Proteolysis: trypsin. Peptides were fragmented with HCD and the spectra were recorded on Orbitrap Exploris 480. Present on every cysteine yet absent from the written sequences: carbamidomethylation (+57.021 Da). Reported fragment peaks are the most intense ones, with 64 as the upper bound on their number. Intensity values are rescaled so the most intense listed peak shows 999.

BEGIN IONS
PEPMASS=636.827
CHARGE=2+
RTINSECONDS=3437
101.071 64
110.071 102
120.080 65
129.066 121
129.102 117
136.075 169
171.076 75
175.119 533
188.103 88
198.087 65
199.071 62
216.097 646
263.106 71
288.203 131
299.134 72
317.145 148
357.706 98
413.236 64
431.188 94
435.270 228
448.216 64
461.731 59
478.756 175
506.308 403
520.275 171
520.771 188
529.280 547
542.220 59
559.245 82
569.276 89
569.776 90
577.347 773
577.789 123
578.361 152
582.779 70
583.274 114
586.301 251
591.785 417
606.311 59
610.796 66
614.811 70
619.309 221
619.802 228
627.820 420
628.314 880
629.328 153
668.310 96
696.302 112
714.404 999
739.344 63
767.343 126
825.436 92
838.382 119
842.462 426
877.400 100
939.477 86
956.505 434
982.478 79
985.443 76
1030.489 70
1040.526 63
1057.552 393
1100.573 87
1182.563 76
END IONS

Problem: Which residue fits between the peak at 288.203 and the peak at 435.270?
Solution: The spacing comes out at 147.067. That corresponds to phenylalanine (F), residue mass 147.068.

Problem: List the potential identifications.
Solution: TNTNQHAAFLR (0.99)

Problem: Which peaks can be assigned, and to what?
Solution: 101.07 (imm. Q) | 110.07 (imm. H) | 120.08 (imm. F) | 175.12 (y1) | 188.10 (a2) | 198.09 (b2-H2O) | 199.07 (b2-NH3) | 216.10 (b2) | 288.20 (y2) | 299.13 (b3-H2O) | 317.15 (b3) | 357.71 (y6²⁺) | 431.19 (b4) | 435.27 (y3) | 478.76 (y8²⁺) | 506.31 (y4) | 520.28 (y9-H2O²⁺) | 520.77 (y9-NH3²⁺) | 529.28 (y9²⁺) | 542.22 (b5-NH3) | 559.25 (b5) | 577.35 (y5) | 577.79 (y10-NH3²⁺) | 586.30 (y10²⁺) | 627.82 (precursor-H2O²⁺) | 628.31 (precursor-NH3²⁺) | 668.31 (a6) | 696.30 (b6) | 714.40 (y6) | 739.34 (a7) | 767.34 (b7) | 825.44 (y7-NH3) | 838.38 (b8) | 842.46 (y7) | 939.48 (y8-NH3) | 956.51 (y8) | 985.44 (b9) | 1040.53 (y9-NH3) | 1057.55 (y9)

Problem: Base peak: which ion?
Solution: m/z 714.404: y6, the last 6 residues (HAAFLR), charge 1+.

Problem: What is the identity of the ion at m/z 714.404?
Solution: Ion y6 is the peak at m/z 714.404: the last 6 residues (HAAFLR), charge 1+.

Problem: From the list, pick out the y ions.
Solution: y1, y2, y3, y4, y5, y6, y7, y8, y9 and y10.